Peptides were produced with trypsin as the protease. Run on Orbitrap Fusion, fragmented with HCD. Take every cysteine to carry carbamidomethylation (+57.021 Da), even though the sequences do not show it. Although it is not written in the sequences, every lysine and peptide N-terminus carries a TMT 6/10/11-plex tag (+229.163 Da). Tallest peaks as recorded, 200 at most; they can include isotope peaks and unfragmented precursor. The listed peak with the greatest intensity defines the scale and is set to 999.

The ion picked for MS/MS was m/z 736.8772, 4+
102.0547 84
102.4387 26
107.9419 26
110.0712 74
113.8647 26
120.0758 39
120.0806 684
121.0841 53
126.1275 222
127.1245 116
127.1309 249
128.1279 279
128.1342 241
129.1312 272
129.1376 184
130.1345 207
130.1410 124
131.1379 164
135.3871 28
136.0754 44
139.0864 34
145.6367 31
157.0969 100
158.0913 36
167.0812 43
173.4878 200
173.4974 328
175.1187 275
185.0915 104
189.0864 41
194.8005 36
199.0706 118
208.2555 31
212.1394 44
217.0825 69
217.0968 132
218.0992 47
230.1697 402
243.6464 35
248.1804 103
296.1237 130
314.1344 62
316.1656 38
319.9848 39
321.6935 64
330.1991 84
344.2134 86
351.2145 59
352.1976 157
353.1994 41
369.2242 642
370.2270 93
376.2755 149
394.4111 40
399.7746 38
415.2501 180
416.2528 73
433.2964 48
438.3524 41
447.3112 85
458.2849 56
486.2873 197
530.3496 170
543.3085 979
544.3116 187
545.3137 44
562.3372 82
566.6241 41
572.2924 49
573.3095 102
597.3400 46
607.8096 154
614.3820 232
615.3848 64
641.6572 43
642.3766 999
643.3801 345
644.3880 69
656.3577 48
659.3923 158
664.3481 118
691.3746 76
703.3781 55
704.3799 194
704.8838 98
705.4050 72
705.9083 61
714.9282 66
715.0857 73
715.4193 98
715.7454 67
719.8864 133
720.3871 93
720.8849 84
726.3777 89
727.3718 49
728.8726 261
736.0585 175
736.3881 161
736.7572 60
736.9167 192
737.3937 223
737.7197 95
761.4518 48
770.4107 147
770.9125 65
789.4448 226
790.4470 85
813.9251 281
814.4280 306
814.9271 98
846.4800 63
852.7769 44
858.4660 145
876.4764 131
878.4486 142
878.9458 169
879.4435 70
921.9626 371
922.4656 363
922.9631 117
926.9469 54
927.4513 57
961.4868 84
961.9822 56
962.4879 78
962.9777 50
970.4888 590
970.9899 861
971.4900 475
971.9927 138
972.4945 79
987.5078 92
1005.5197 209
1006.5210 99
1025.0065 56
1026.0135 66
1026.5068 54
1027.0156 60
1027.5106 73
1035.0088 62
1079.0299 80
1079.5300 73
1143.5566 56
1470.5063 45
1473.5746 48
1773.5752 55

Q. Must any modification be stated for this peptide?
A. No, nothing to report.

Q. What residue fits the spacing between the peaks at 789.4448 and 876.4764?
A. The interval measures 87.0316 and matches serine (S), residue mass 87.0320.

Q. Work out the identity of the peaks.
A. y1 at 175.1187; y3 at 369.2242; y5 at 597.3400; y6 at 726.3777; y12(2+) at 691.3746; y13(2+) at 719.8864; y14(2+) at 770.4107; y15(2+) at 813.9251; y16(2+) at 878.4486; y17(2+) at 921.9626; y18(2+) at 970.4888; y19(2+) at 1035.0088; b1 at 344.2134; b2 at 415.2501; b3 at 486.2873; b4 at 543.3085; b5 at 642.3766; b6 at 789.4448; b7 at 876.4764; b8 at 1005.5197; y1-NH3 at 158.0913; y3-H2O at 351.2145; y3-NH3 at 352.1976; y18-H2O(2+) at 961.4868; y19-H2O(2+) at 1026.0135; y21-NH3(2+) at 1143.5566; b7-H2O at 858.4660; b8-H2O at 987.5078; a5 at 614.3820; a6 at 761.4518; int. GV at 157.0969; int. PS-H2O at 167.0812; int. PS at 185.0915; int. ST at 189.0864; int. SE-H2O at 199.0706; int. SE at 217.0825; int. SEP-H2O at 296.1237; int. SEP at 314.1344; E immonium at 102.0547; F immonium at 120.0806; cleaved tag at 230.1697; reporter ion at 126.1275; reporter ion at 127.1245; reporter ion at 127.1309; reporter ion at 128.1279; reporter ion at 128.1342; reporter ion at 129.1312; reporter ion at 129.1376; reporter ion at 130.1345; reporter ion at 130.1410; reporter ion at 131.1379; F immonium+i at 121.0841; y3-NH3+i at 353.1994; y3+i at 370.2270; b2+i at 416.2528; b4+i at 544.3116; b4+2i at 545.3137; a5+i at 615.3848; b5+i at 643.3801; b5+2i at 644.3880; y13(2+)+i at 720.3871; y13(2+)+2i at 720.8849; y14(2+)+i at 770.9125; b6+i at 790.4470; y15(2+)+i at 814.4280; y15(2+)+2i at 814.9271; y16(2+)+i at 878.9458; y16(2+)+2i at 879.4435; y17(2+)+i at 922.4656; y17(2+)+2i at 922.9631; y18-H2O(2+)+i at 961.9822; y18-H2O(2+)+2i at 962.4879; y18(2+)+i at 970.9899; y18(2+)+2i at 971.4900; y18(2+)+3i at 971.9927; b8+i at 1006.5210; y19-H2O(2+)+i at 1026.5068; y19-H2O(2+)+2i at 1027.0156; y19-H2O(2+)+3i at 1027.5106

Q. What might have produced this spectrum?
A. NAAGVFSEPSESTGAITVRDEVEPPR [0.99]

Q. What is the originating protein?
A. Titin (A0A480SN35), residues 17292 to 17317; number of other genes with the same peptide: 19.

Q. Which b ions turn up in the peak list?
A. b1, b2, b3, b4, b5, b6, b7 and b8.

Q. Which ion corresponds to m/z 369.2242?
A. That's y3 at m/z 369.2242, in other words the last 3 residues (PPR), charge 1+.

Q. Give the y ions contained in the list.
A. y1, y3, y5, y6, y12, y13, y14, y15, y16, y17, y18 and y19.